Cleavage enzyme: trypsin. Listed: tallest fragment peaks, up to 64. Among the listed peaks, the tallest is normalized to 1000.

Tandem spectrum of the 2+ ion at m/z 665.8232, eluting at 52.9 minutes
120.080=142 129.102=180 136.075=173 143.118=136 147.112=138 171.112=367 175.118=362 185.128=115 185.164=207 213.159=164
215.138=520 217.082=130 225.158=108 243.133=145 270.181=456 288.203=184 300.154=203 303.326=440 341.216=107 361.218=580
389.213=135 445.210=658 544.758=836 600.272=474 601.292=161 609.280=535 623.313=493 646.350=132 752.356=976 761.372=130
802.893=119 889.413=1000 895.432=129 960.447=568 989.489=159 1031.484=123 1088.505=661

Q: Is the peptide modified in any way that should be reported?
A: The answer is no.

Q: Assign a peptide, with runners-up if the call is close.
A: IEGAAHEFDSVR
Confidence: high
Competing matches: none

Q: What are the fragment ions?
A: 889.413 = y7, 752.356 = y6, 544.758 = y10(2+), 1088.505 = y10, 445.210 = y7(2+), 361.218 = y3, 960.447 = y8, 609.280 = y11(2+), 215.138 = a2, 623.313 = y5, 600.272 = y11-H2O(2+), 175.118 = y1, 300.154 = b3, 243.133 = b2, 120.080 = imm(F), 1031.484 = y9

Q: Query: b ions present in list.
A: b2 and b3.